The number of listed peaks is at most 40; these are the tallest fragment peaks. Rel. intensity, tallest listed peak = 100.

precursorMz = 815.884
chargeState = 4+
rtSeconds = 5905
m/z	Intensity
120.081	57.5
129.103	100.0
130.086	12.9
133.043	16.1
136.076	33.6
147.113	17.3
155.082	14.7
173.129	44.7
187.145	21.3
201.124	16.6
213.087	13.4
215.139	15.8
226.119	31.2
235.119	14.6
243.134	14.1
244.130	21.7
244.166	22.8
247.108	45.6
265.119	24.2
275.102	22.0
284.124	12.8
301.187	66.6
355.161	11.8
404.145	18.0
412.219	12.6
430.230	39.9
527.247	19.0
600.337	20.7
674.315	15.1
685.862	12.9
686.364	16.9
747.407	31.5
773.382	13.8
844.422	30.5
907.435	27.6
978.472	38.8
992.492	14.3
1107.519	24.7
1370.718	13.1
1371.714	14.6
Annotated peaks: 147.11 = y1 +K, 1370.72 = y13, 685.86 = y13++, 129.10 = y1-H2O, 130.09 = y1-NH3, 133.04 = immonium C(cam), 686.36 = y13++ M+1, 1371.71 = y13 M+1
Best match: ASNSPEQSSC[Carbamidomethyl]LEGLDSEVPGPTEDLKTDLGK, tentative

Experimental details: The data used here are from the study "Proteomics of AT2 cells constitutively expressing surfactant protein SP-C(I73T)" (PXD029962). The sample was taken from Mus musculus. Recorded for this sample: strain: C57BL/6J; material: isolated lung alveolar type 2 cells; genotype: Sftpc I73T knock-in (I73T/CreERT). Cleavage enzyme: trypsin. The instrument in this experiment was Q Exactive HF; ions were fragmented by HCD.